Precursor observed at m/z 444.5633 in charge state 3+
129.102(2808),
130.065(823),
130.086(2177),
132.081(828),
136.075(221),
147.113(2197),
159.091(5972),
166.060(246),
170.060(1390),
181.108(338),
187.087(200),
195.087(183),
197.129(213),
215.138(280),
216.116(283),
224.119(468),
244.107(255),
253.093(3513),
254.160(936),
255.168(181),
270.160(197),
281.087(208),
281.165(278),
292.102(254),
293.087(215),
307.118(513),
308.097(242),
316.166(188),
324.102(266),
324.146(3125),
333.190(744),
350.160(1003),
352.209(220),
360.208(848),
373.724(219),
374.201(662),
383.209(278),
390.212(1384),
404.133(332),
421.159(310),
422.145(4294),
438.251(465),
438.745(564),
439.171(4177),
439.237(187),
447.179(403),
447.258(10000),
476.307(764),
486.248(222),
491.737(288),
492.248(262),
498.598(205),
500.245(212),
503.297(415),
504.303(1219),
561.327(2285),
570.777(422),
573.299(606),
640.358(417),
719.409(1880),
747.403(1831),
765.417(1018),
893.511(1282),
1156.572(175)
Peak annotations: y1 = 147.113, y2 = 333.190, y3 = 390.212, y4 = 503.297, y5 = 640.358, y7 = 893.511, y7++ = 447.258, y9++ = 573.299, b2 = 324.146, b3 = 439.171, b8++ = 500.245, y1-H2O = 129.102, y1-NH3 = 130.086, y2-NH3 = 316.166, y7-NH3++ = 438.745, b3-H2O = 421.159, b8-NH3++ = 491.737, internal-GW = 244.107, internal-HD = 253.093, internal-PR = 254.160, internal-PRHI = 504.303, internal-PRHIG = 561.327, internal-PRHIGW = 747.403, imm(W) = 159.091
What it could be:
#1 WHDPRHIGWK, probability 99%
Modifications: none; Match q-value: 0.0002; Source protein: Thrombospondin-1 (THBS1, P07996); Protein's organism: Homo sapiens; Observed mass: 1330.668 Da; Order not shown by the fragments: P4-R5

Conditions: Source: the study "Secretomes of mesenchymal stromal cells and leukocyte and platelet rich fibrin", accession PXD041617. The material is from Homo sapiens. Sample conditions: material: L-PRF conditioned medium; extract: conditioned medium, 3 kDa ultrafiltration. Digest: trypsin. Spectra from LTQ Orbitrap Elite, fragmentation method HCD.